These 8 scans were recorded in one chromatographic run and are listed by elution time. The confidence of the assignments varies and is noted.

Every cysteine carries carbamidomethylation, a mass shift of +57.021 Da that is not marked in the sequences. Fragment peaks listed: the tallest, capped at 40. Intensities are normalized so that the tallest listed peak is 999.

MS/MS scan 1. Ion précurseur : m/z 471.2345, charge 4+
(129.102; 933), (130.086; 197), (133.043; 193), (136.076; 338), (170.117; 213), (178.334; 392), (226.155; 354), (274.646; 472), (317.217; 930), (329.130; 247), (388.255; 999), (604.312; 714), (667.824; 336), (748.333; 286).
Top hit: PKYYEDKPQGGACAGLK
Certainty: good, 90%
Alternatives: none
Modifications: only the fixed ones
Precursor error: -0.1 ppm
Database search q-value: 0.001
Measured neutral mass: 1880.909 Da
Explained peaks:
388.255: y4
129.102: y1-H2O
317.217: y3
274.646: y5²⁺
226.155: b2
136.076: imm Y
667.824: b12²⁺
130.086: y1-NH3
133.043: imm C(cam)

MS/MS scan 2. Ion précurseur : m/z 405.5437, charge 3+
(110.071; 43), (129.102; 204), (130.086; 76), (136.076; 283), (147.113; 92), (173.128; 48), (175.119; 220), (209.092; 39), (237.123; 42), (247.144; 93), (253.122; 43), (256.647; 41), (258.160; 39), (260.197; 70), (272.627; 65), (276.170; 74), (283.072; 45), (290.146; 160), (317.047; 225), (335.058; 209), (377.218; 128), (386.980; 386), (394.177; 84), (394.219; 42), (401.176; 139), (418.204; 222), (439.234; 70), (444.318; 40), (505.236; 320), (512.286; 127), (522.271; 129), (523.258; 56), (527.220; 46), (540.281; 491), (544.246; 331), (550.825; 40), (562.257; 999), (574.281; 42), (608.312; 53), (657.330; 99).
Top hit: KFTYLGSQDR
Certainty: firm, 99%
Alternatives: none
Modifications: none
Precursor error: +0.1 ppm
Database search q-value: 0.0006
Measured neutral mass: 1213.609 Da
Explained peaks:
562.257: y5
540.281: b4
544.246: y5-H2O
505.236: y4
136.076: imm Y
418.204: y3
175.119: y1
290.146: y2
401.176: y3-NH3
522.271: b4-H2O
377.218: b3
512.286: a4
657.330: y6-H2O
276.170: b2
272.627: y5-H2O²⁺
523.258: b4-NH3
253.122: y4²⁺
258.160: b2-H2O

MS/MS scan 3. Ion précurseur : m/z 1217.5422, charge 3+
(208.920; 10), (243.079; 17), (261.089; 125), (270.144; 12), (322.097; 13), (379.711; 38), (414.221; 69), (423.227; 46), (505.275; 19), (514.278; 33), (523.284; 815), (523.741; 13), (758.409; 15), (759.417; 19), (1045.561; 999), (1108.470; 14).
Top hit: DHDSPENGADSFESSDSLLQSWNSQSSLLDVQR
Certainty: tentative, 60%
Alternatives: none
Measured neutral mass: 3649.605 Da
Explained peaks:
1045.561: y9
523.284: y9²⁺
514.278: y9-H2O²⁺

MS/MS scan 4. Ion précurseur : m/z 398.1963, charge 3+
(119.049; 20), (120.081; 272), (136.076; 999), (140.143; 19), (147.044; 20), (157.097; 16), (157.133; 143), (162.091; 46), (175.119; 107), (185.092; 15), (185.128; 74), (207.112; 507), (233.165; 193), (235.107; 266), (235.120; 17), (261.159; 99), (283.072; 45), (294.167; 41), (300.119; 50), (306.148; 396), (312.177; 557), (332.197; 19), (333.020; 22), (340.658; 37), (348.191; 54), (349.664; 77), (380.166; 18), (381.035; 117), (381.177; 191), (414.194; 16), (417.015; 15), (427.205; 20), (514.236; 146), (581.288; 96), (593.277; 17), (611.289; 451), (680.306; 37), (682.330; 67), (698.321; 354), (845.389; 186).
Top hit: YALFSPSDHR
Certainty: firm, 99%
Alternatives: none
Modifications: none
Precursor error: -0.2 ppm
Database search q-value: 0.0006
Measured neutral mass: 1191.567 Da
Explained peaks:
136.076: imm Y
312.177: y2
207.112: a2
611.289: y5
306.148: y5²⁺
698.321: y6
120.081: imm F
235.107: b2
233.165: int LF-CO
845.389: y7
514.236: y4
157.133: int AL-CO
175.119: y1
261.159: int LF
349.664: y6²⁺
185.128: int AL
348.191: b3
300.119: int PSD
294.167: y2-H2O
340.658: y6-H2O²⁺
680.306: y6-H2O
427.205: y3
332.197: int ALF
593.277: y5-H2O
157.097: int SP-CO
414.194: y7-H2O²⁺
185.092: int SP

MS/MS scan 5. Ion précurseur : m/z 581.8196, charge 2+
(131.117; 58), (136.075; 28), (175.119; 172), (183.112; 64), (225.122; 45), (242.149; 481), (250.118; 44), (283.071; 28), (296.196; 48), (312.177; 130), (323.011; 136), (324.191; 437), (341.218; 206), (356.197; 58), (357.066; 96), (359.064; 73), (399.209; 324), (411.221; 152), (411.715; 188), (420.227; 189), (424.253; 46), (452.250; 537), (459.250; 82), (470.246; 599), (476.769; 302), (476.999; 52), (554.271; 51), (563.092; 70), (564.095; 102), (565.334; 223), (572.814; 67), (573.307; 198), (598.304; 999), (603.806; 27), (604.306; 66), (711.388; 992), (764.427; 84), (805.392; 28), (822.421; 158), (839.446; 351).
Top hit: (pyro)-QVLQLQASHR
Certainty: firm, 99%
Alternatives: none
Modifications: cyclisation to pyroglutamate on the N-terminus
Precursor error: -0.7 ppm
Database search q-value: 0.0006
Measured neutral mass: 1161.625 Da
Explained peaks:
598.304: y5
711.388: y6
470.246: y4
452.250: b4
242.149: int LQ
324.191: b3
839.446: y7
399.209: y3
476.769: y8²⁺
565.334: b5
341.218: int VLQ
573.307: p-NH3²⁺
420.227: y7²⁺
411.715: y7-NH3²⁺
175.119: y1
822.421: y7-NH3
411.221: y7-H2O²⁺
312.177: y2
764.427: b7
572.814: p-H2O²⁺
183.112: a2
356.197: y6²⁺
296.196: a3
424.253: a4

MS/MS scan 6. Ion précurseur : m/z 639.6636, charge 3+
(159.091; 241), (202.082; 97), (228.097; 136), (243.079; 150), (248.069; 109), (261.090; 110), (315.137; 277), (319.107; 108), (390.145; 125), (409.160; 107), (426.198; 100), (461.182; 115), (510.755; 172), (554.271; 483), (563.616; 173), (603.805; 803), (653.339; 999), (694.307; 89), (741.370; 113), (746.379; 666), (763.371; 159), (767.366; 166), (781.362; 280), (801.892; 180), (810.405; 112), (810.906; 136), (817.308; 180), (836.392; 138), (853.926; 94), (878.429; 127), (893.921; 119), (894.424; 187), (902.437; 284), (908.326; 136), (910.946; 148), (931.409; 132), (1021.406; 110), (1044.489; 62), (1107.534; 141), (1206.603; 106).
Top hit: unidentified
Measured neutral mass: 1915.969 Da

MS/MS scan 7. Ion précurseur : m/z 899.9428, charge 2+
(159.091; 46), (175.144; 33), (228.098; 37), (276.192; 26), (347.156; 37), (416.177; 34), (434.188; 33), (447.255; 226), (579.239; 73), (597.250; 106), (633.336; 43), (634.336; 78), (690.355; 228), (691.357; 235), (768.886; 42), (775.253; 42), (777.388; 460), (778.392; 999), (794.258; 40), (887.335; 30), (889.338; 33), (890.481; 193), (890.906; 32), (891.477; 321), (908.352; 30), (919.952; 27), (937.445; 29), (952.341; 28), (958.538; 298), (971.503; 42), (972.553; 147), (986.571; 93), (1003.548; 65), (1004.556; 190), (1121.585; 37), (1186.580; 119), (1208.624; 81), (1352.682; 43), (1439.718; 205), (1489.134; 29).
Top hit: no confident match
Measured neutral mass: 1797.871 Da

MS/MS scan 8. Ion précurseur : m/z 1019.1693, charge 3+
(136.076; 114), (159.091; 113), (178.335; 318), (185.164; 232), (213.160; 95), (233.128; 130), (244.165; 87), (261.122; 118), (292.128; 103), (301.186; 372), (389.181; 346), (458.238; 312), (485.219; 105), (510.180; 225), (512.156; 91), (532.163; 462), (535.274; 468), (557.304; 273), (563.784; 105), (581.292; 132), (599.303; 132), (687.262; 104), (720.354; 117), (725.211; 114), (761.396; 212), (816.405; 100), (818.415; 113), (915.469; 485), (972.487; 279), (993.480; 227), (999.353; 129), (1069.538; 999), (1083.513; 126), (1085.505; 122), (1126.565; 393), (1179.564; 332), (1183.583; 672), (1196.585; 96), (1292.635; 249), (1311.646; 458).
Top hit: ELEQVCNPIISGLYQGAGGPGPGGFGAQGPK
Certainty: firm, 99%
Alternatives: none
Modifications: only the fixed ones
Precursor error: -0.3 ppm
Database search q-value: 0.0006
Measured neutral mass: 3054.486 Da
Explained peaks:
1069.538: y12
1183.583: y14
915.469: y10
535.274: y12²⁺
1311.646: y16
1126.565: y13
301.186: y3
1179.564: b10-NH3
458.238: y10²⁺
972.487: y11
557.304: y6
761.396: y8
599.303: b5
581.292: b5-H2O
1083.513: b9
720.354: y17²⁺
136.076: imm Y
818.415: y9
563.784: y13²⁺
485.219: int CNPI
292.128: int YQ
244.165: y2

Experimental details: organism=Homo sapiens. The study asks which proteins bind the human liver-enriched lncRNA LINC01018, which regulates fatty acid oxidation genes in humanized mouse livers. Biotin-labelled LINC01018 was used to pull down proteins from humanized mouse liver lysate, compared with a no-RNA bead control; one run per condition. Experimental condition: strain: humanized TK-NOG mouse; material: liver tissue lysate; treatment: LINC01018 RNA pull-down; extract: biotin-RNA pull-down eluate. For digestion, trypsin was used. Acquisition: HCD on Orbitrap Fusion Lumos.